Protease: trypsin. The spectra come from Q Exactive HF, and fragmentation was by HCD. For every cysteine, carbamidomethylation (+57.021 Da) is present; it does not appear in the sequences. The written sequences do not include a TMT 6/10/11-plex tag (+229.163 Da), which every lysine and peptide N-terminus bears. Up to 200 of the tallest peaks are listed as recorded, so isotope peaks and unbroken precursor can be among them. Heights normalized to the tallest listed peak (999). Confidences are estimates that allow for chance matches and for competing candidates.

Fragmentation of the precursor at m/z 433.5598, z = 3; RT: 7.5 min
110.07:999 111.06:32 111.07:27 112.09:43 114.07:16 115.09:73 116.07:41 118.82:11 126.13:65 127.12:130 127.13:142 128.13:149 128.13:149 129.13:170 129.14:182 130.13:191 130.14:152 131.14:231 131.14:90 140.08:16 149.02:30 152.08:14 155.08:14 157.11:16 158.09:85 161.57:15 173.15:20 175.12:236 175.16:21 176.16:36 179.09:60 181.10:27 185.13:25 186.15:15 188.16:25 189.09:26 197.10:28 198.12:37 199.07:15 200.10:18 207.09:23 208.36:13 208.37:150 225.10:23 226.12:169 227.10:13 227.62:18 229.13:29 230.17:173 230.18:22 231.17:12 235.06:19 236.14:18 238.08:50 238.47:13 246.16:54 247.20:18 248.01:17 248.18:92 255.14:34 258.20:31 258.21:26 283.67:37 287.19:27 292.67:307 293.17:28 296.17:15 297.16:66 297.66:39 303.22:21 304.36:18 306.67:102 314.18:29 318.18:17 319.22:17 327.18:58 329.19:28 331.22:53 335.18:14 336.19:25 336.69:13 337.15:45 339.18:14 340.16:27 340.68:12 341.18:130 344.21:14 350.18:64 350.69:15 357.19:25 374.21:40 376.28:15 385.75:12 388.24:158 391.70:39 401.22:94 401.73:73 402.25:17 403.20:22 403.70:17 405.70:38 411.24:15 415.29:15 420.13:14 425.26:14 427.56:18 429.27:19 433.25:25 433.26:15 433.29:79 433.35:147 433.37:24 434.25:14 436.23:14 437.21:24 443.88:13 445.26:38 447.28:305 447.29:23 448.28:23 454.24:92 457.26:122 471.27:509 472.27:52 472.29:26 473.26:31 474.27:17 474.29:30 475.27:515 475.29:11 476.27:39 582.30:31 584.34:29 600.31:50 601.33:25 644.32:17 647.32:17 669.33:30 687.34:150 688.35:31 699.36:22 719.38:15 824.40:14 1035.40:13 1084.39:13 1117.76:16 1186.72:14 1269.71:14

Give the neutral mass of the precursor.
1297.658 Da, obtained as 3 × (m/z − 1.00728).

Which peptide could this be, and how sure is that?
TGSHSEPQAR [secure, 99%]

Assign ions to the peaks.
imm(H) (110.07), imm(H) 13C (111.07), imm(R-NH3) (112.09), reporter ion (126.13), reporter ion (127.12), reporter ion (127.13), reporter ion (128.13), reporter ion (128.13), reporter ion (129.13), reporter ion (129.14), reporter ion (130.13), reporter ion (130.14), reporter ion (131.14), reporter ion (131.14), y1-H2O (157.11), y1-NH3 (158.09), y1 (175.12), int(SH-CO) (197.10), int(PQ-CO) (198.12), int(QA) (200.10), int(SH-H2O) (207.09), int(SH) (225.10), int(PQ) (226.12), int(EP) (227.10), y4-NH3++ (227.62), y2-NH3 (229.13), intact tag (230.17), intact tag 13C (231.17), y4++ (236.14), y2 (246.16), int(PQA) (297.16), b4-H2O++ (297.66), a1 (303.22), b4++ (306.67), b1 (331.22), b5-H2O++ (341.18), b5++ (350.18), b5++ 13C (350.69), y3-NH3 (357.19), y3 (374.21), b2 (388.24), y7-H2O++ (403.70), b6-H2O++ (405.70), prec-H2O+++ (427.56), a3 (447.28), a3 13C (448.28), y4-NH3 (454.24), b3-H2O (457.26), y4 (471.27), y4 13C (472.27), b3 (475.27), b3 13C (476.27), y5-H2O (582.30), y5 (600.31), y6-H2O (669.33), y6 (687.34), y6 13C (688.35), b5 (699.36), y7 (824.40)

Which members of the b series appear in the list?
b1, b2, b3, b4 and b5.

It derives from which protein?
Constitutive coactivator of PPAR-gamma-like protein 1 (FAM120A, Q9NZB2), residues 485 to 494.